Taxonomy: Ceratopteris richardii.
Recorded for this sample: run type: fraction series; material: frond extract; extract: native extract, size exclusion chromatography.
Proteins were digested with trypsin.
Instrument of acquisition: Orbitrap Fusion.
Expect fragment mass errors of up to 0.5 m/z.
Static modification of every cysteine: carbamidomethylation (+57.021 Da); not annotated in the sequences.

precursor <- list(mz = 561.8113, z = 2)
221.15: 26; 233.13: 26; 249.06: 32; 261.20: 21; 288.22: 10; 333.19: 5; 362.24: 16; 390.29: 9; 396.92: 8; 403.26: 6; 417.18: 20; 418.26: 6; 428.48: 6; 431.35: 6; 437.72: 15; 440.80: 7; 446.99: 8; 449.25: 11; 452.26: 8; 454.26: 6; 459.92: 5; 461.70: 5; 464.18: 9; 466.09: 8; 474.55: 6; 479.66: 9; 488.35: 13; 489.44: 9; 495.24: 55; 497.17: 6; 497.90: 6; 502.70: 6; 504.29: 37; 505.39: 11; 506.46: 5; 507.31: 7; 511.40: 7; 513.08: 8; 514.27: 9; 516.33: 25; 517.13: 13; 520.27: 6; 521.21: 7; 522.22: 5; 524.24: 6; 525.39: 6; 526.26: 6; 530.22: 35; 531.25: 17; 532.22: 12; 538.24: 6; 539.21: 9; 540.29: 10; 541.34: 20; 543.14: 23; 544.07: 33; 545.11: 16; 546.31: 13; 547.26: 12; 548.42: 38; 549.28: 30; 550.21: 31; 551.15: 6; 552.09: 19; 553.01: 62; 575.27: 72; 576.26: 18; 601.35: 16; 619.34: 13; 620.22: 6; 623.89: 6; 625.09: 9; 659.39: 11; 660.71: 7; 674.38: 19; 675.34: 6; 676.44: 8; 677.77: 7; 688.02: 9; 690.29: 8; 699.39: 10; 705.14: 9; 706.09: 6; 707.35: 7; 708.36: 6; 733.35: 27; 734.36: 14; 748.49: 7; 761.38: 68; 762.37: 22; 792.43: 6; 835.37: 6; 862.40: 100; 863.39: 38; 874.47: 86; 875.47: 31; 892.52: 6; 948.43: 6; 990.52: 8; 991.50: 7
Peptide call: TFISVASELR - 0.99
Mods: none; Theoretical neutral mass: 1121.6081 Da; Share of listed intensity explained: 43%; Backbone bonds with an ion: 8 of 9; Order not fixed by the main ion series: T1-F2
Assignments: [(874.47, "y8"), (575.27, "y5"), (761.38, "y7"), (553.01, "parent-H2O++"), (548.42, "b5"), (504.29, "y4"), (530.22, "b5-H2O"), (249.06, "b2"), (875.47, "y8 iso1"), (221.15, "a2"), (762.37, "y7 iso1"), (417.18, "y3"), (674.38, "y6"), (576.26, "y5 iso1"), (362.24, "b3"), (601.35, "b6-H2O"), (437.72, "y8++"), (619.34, "b6"), (505.39, "y4 iso1"), (449.25, "b4"), (288.22, "y2 or y5++"), (835.37, "b8"), (675.34, "y6 iso1"), (948.43, "b9"), (520.27, "a5"), (418.26, "y3 iso1"), (620.22, "b6 iso1")]